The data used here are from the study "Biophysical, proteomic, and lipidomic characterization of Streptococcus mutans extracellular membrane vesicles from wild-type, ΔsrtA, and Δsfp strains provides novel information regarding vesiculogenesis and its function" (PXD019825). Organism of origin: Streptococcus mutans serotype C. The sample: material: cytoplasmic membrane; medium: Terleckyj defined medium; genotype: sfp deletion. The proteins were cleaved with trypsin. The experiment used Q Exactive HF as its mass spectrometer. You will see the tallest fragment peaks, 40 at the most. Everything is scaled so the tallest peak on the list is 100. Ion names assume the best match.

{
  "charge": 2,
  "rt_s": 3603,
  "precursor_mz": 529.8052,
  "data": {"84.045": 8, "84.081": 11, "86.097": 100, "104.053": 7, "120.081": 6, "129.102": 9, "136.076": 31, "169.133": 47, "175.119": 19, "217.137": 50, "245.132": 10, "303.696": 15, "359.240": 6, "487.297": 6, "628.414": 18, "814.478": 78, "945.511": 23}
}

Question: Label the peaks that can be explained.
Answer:
- 86.097: imm(L/I)
- 814.478: y8
- 217.137: a2
- 945.511: y9
- 175.119: y1
- 628.414: y6
- 245.132: b2
- 84.045: imm(E-18)
- 104.053: imm(M)
- 359.240: y3

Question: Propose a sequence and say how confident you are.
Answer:
1. IMGEVGILAR (99%)

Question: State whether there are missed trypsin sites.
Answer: It has none.

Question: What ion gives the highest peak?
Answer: mz=86.097; ion=imm(L/I); description=the immonium ion of leucine or isoleucine

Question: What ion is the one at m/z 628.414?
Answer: The ion y6 gives the peak at m/z 628.414; it corresponds to the last 6 residues (VGILAR), charge 1+.